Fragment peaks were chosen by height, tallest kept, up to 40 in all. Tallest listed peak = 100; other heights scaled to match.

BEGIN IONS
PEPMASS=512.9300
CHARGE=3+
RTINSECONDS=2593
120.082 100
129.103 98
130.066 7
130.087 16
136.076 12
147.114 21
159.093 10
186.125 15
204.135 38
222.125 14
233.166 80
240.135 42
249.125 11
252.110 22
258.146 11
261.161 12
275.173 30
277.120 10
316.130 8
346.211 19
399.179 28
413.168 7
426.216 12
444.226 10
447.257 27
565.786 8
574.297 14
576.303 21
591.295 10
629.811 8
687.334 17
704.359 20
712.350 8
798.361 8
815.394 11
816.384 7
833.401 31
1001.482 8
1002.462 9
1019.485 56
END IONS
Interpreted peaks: y1 (147.114), y2 (204.135), y3 (275.173), y4 (346.211), y5 (447.257), y6 (576.303), y7 (704.359), y8 (833.401), y9 (1019.485), y10^2+ (574.297), y11^3+ (426.216), y12^2+ (712.350), b2 (261.161), y1-18 (129.103), y1-17 (130.087), y2-18 (186.125), y3-17 (258.146), y7-17 (687.334), y8-18 (815.394), y9-18 (1001.482), y9-17 (1002.462), y10-17^2+ (565.786), y11-18^2+ (629.811), a2 (233.166), FE-28 internal (249.125), FE internal (277.120), WE internal (316.130), EKW internal (444.226), FEKW internal (591.295), Imm-F (120.082), Imm-W (159.093)
Proposed peptide: LFEKWEQETAAGK
Confidence: 99%
Elemental formula: C70H105N17O22
Calculated mass: 1535.7620 Da
Mass error: +4.0 ppm
Share of listed intensity explained: 84%
Bond coverage: 12 of 12
Organism: Homo sapiens
Order not shown by the fragments: none

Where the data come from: Taxon: Homo sapiens. Fragmentation | HCD.